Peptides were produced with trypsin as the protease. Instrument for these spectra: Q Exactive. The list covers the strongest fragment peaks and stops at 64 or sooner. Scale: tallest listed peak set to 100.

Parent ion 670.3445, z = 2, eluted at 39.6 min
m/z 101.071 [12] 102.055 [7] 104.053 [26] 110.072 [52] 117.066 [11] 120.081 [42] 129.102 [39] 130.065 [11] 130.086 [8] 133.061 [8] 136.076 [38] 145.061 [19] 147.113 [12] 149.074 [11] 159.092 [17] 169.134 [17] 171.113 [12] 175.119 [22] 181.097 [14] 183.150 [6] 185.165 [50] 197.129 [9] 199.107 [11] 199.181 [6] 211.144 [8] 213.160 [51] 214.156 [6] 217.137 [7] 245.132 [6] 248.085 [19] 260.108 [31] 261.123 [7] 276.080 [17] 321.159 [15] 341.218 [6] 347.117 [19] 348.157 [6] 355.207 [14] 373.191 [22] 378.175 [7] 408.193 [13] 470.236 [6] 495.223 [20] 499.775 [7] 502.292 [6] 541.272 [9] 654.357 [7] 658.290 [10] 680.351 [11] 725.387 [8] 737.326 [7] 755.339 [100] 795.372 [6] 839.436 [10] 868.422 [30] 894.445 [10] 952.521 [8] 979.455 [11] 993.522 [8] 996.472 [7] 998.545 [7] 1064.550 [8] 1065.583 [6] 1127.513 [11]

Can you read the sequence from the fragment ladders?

The precursor at m/z 670.3445, charge 2+, has a neutral mass of 1338.674 Da.

y series from the C-terminal end, starting value H2O + H+ (19.018):
y1 147.113: +128.095 = K
y 321.159: +174.046 = perhaps S + S
y 408.193: +87.034 = S
y 495.223: +87.030 = S
y 658.290: +163.067 = Y
y 755.339: +97.049 = P
y 868.422: +113.083 = L/I
y 996.472: +128.050 = Q
y 1127.513: +131.041 = M
Step from the final y ion to the whole peptide (MH+): 212.17 = possibly L/I + V (order not shown)

These steps get as far as (212.17 Da)MQLPYSS(174.046 Da)K, leaving the gaps open. Any L could be I.

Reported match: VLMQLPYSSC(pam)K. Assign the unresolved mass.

The gap of 212.17 is VL, calculated 212.152.
The gap of 174.046 is C(pam), calculated 174.046.
Peptide mass: 1338.668 Da (calculated).

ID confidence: 90%
Labelled peaks: [(755.339, "y6"), (213.160, "b2"), (185.165, "a2"), (129.102, "y1-H2O"), (136.076, "immonium Y"), (260.108, "int. MQ"), (868.422, "y7"), (104.053, "immonium M"), (373.191, "int. LMQ"), (495.223, "y4"), (321.159, "y2"), (408.193, "y3"), (101.071, "immonium Q"), (147.113, "y1"), (1127.513, "y9"), (979.455, "y8-NH3"), (658.290, "y5"), (130.086, "y1-NH3"), (211.144, "int. LP"), (217.137, "int. LM-CO"), (261.123, "int. PY"), (378.175, "y6^2"), (996.472, "y8"), (737.326, "y6-H2O"), (183.150, "int. LP-CO"), (348.157, "int. PYS"), (245.132, "int. LM")]